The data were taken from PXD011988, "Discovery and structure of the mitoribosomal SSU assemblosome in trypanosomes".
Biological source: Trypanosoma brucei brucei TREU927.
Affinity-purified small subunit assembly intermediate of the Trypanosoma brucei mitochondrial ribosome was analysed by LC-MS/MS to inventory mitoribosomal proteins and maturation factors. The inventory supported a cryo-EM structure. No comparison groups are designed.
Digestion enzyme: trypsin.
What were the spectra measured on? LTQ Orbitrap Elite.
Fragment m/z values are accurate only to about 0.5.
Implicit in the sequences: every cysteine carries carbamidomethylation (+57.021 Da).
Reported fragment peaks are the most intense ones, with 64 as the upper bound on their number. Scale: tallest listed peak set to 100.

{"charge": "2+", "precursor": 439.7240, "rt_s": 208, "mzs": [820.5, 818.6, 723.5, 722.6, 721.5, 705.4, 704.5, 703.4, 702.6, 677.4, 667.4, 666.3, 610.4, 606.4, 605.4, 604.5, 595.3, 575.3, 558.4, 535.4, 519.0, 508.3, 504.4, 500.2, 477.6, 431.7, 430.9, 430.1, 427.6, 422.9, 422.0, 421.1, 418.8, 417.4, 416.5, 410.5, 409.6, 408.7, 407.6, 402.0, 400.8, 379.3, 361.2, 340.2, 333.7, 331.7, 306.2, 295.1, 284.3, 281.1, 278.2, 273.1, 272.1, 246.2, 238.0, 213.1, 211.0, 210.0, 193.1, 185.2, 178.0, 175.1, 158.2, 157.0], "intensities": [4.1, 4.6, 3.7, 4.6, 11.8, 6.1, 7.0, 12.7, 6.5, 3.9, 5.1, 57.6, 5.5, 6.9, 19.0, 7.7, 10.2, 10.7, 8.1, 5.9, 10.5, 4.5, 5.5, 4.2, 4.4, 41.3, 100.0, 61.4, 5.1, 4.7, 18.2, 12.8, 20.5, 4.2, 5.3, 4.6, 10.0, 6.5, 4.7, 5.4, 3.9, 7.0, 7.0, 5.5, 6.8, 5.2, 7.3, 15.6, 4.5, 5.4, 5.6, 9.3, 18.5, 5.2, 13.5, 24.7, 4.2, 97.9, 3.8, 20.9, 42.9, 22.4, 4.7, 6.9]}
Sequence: LVASEGM[+15.9949]R - 0.95
Theoretical neutral mass: 877.4328 Da | Mass error: +0.8 ppm | Bond coverage: 5 of 7 | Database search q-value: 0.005 | Protein match: Uncharacterized protein (Tb05.30H13.670, Q57VB2) | Residues the ladder does not order: L1-V2, G6-M7
What each peak is: parent-H2O 2+ 430.9 | y6 666.3 | b2 213.1 | y1 175.1 | a2 185.2 | y5 595.3 | y3-H2O 361.2 | y3 379.3 | y6 13C 667.4 | y4 508.3 | b3 284.3 | b5 500.2